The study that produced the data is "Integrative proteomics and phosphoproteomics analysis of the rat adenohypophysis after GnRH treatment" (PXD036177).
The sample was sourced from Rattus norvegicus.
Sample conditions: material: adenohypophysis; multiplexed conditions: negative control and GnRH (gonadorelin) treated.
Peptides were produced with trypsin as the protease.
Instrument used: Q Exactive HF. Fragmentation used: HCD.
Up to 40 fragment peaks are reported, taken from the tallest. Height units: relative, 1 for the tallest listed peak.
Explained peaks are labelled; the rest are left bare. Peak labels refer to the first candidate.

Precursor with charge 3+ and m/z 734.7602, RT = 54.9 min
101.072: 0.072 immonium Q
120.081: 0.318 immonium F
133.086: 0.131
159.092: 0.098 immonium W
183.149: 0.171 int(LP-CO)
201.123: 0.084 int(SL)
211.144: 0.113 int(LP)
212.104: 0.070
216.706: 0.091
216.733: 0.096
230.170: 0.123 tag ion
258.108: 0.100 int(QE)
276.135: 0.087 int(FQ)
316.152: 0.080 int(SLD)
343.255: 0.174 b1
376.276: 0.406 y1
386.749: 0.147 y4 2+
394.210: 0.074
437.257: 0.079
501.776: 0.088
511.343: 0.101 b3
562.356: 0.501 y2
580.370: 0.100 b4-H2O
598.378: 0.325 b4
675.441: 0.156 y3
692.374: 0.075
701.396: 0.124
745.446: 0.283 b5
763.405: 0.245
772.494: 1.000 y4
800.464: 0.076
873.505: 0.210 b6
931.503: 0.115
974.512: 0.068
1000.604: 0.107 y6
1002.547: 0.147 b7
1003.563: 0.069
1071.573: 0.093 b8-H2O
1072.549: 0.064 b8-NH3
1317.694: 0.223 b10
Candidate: [+229.1629]-LPASFQESLDLPLWK[+229.1629]
Conf.: 99%
Mass error: +3.9 ppm | Intensity explained: 79% | Protein match: Poly [ADP-ribose] polymerase (Parp14, F1LZ05) | Neutral mass: 2201.259 Da